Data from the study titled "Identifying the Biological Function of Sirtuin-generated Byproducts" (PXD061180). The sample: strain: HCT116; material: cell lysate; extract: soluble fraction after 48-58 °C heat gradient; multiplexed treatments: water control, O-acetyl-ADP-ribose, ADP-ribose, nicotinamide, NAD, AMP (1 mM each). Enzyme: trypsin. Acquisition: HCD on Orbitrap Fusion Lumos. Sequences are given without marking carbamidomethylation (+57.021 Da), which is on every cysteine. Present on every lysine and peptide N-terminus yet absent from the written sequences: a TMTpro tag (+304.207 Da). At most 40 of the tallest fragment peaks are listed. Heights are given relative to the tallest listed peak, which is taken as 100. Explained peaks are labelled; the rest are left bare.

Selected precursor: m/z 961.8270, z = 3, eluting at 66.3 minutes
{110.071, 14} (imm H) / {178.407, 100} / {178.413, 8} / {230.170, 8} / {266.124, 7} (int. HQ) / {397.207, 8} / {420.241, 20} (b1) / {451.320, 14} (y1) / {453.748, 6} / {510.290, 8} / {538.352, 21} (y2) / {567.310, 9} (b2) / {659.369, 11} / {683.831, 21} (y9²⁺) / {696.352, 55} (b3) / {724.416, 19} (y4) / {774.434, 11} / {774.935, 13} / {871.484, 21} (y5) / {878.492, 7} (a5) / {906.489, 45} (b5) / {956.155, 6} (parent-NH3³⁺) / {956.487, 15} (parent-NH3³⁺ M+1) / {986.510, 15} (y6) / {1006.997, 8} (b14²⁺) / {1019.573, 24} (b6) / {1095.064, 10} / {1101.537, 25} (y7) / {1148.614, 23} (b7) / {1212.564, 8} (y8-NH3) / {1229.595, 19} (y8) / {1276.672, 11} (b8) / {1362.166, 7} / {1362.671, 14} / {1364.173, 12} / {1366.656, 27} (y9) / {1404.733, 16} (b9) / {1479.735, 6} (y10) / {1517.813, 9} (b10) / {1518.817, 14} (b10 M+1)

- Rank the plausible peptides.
  DFEPILEQQIHQDDFGESK
Reliability: 99%

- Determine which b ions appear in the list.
  b1, b2, b3, b5, b6, b7, b8, b9, b10 and b14.

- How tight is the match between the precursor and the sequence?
  Theory gives m/z 961.8267; the error is then +0.3 ppm.

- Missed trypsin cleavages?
  Zero.

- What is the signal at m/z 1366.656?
  The signal at m/z 1366.656 is annotated y9: the last 9 residues (HQDDFGESK), charge 1+.